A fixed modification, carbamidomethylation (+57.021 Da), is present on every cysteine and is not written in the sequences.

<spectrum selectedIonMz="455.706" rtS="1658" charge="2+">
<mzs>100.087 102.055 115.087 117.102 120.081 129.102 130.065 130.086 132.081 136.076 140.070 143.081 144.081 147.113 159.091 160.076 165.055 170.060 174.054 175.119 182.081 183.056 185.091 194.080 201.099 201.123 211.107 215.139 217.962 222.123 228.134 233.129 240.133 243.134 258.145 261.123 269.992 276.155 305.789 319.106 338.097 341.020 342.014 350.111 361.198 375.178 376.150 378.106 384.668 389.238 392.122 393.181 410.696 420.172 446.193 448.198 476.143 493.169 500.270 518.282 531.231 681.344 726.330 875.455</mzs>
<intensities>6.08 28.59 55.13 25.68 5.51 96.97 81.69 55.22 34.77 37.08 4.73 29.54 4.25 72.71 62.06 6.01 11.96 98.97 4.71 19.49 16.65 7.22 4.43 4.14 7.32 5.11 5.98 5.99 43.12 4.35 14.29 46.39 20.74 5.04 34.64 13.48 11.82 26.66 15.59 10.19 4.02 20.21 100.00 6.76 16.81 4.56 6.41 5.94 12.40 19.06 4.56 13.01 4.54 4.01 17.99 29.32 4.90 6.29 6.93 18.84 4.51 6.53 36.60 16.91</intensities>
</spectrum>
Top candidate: AAPYDW(+31.99)R
Estimated probability: 25%
Lower-ranked matches: NM(+15.99)MEIEK, 15%; anything else, 60%
More than one peptide fits the precursor and some of the fragments.
Observed mass: 909.397 Da
Ion assignments (best match): 159.091 [Imm-W], 115.087 [a2], 136.076 [Imm-Y], 143.081 [b2], 240.133 [b3], 175.119 [y1], 393.181 [y2], 384.668 [y5++], 376.150 [y5-NH3++], 375.178 [y2-H2O], 222.123 [b3-H2O]

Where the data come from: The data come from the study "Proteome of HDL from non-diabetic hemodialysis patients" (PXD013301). Sample origin: Homo sapiens. Conditions of this sample: material: HDL from plasma; clinical group: healthy control (potential kidney donor). Protein digestion was performed with trypsin. Tandem mass spectra were obtained on Q Exactive.